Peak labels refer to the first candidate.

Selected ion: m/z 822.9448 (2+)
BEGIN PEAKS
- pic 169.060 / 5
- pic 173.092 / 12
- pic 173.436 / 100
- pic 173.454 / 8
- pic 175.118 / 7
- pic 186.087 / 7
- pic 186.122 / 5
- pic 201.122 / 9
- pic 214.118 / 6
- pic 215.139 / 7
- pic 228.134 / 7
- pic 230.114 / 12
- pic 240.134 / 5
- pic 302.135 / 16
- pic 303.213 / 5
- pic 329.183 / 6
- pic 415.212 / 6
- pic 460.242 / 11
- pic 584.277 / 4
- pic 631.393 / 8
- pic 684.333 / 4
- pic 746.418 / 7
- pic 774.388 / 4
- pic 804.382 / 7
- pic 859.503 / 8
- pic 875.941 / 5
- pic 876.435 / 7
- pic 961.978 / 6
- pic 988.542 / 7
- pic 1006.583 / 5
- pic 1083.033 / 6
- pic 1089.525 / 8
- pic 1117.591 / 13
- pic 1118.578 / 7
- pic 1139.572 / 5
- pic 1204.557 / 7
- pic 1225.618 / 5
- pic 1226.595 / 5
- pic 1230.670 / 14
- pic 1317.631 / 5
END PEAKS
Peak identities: y1 175.118; y2 303.213; y5 631.393; y6 746.418; y7 859.503; y8 988.542; y9 1117.591; y10 1230.670; b2 173.092; b3 302.135; b4 415.212; QLS internal 329.183
Peptide: TAEILEEIDQLSKR [99%]
PTMs: none | Molecular formula: C70H121N19O26 | Cleavages seen: 10 of 13 | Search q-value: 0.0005 | Measured neutral mass: 1643.875 Da

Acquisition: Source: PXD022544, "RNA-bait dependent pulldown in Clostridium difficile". The material is from Clostridioides difficile 630. Sample details: strain: 630; material: cell lysate; extract: RNA-bait pull-down eluate (streptavidin beads). Digestion of the proteins employed trypsin. Note that the data were acquired on Orbitrap Fusion with HCD fragmentation.